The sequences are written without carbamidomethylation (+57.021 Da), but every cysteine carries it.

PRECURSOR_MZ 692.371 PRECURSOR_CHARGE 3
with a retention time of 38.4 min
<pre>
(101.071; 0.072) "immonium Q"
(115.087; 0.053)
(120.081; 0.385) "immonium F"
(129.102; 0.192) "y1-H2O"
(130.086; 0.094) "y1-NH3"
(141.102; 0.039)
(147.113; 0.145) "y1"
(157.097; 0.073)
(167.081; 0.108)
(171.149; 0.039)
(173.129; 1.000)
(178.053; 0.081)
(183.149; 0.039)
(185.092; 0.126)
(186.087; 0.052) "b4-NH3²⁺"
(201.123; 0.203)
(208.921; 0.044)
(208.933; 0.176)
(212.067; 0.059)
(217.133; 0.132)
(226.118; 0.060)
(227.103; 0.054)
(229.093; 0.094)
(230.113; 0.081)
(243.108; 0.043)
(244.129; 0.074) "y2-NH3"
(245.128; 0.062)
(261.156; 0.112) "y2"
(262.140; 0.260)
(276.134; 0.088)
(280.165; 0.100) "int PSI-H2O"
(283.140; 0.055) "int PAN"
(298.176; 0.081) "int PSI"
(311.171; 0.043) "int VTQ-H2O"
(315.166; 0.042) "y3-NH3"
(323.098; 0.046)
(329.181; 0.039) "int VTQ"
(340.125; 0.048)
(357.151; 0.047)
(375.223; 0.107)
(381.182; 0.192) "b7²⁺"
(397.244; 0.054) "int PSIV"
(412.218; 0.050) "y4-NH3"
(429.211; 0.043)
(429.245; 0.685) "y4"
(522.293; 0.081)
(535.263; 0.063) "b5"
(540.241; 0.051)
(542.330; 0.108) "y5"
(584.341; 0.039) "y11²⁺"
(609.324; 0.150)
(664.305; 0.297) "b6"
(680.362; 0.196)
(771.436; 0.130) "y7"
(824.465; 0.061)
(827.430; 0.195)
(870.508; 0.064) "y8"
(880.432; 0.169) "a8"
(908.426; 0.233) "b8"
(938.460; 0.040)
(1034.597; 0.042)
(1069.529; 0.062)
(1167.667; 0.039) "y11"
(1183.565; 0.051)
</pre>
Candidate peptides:
  GRSSFEPFPSIVTQIPANK: very strong, 99%
Modifications: none
Chemical formula: C94H147N25O28
Share of listed intensity explained: 47%
Probably co-isolated: SLNNQFASFIDK, 2+, precursor 692.35. Ions: b2 201.123, y2 262.140, y3 375.223, b4 429.211, y4 522.293, y5 609.324, y6 680.362, y7 827.430, y9 1069.529

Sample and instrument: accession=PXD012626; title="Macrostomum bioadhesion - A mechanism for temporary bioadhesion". Organism(s): Macrostomum lignano. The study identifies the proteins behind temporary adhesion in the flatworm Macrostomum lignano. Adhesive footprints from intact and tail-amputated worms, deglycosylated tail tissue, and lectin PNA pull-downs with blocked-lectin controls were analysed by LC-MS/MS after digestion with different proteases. Proteins were proteolysed with trypsin. The measurements used Q Exactive as the mass spectrometer and HCD for fragmentation.